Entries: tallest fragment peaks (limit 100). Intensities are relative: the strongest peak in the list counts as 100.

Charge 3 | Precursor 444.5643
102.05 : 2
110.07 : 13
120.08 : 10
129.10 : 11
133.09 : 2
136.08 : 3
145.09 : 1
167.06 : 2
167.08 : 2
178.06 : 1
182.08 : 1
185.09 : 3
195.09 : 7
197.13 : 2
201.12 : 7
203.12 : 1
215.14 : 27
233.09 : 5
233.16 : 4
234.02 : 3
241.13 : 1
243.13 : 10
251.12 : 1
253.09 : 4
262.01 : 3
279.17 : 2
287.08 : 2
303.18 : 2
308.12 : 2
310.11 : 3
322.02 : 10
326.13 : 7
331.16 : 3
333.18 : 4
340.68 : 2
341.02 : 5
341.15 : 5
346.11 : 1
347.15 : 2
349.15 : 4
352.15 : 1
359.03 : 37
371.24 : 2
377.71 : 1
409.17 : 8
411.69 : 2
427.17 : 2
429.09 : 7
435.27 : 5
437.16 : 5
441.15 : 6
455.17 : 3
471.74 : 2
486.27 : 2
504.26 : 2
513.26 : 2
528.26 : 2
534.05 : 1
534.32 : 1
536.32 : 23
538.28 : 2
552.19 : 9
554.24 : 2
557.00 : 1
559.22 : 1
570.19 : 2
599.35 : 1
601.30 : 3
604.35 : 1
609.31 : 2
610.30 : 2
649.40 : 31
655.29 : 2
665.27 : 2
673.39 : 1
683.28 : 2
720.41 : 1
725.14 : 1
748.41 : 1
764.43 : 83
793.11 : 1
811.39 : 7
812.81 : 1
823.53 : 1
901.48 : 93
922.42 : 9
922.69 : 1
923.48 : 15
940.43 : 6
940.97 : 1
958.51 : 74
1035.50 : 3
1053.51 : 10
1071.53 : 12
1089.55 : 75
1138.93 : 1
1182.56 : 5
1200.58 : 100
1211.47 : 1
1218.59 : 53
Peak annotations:
  102.05 Imm-E
  110.07 Imm-H
  120.08 Imm-F
  195.09 internal-GH
  215.14 a2
  243.13 b2
  253.09 internal-HD
  279.17 y2
  310.11 internal-GHD
  326.13 internal-MGH
  371.24 internal-ITR
  435.27 y3
  441.15 internal-MGHD
  455.17 internal-EMGH
  486.27 internal-DITR
  536.32 y4
  649.40 y5
  655.29 a6
  665.27 b6-H2O
  683.28 b6
  764.43 y6
  901.48 y7
  958.51 y8
  1035.50 b9-H2O
  1053.51 b9
  1071.53 y9-H2O
  1089.55 y9
  1200.58 y10-H2O
  1218.59 y10
Likeliest peptide: LEMGHDITRLF (99%)
Mods: none | Theoretical neutral mass: 1330.6704 Da | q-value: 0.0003 | Source protein: DNA-directed RNA polymerase II subunit RPB1 (POLR2A, P24928) | Location: 658-668 | Taxon: Homo sapiens | Neutral mass: 1330.671 Da | Residues the ladder does not order: L10-F11

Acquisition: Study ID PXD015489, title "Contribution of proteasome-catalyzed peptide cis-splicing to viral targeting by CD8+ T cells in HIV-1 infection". The sample derives from Homo sapiens. Conditions of this sample: strain: C8166; material: T cell line cells; treatment: uninfected; extract: HLA class I-bound peptides (W6/32 immunoprecipitation). These are peptides measured without any protease digest. Mass spectrometer: Orbitrap Fusion Lumos.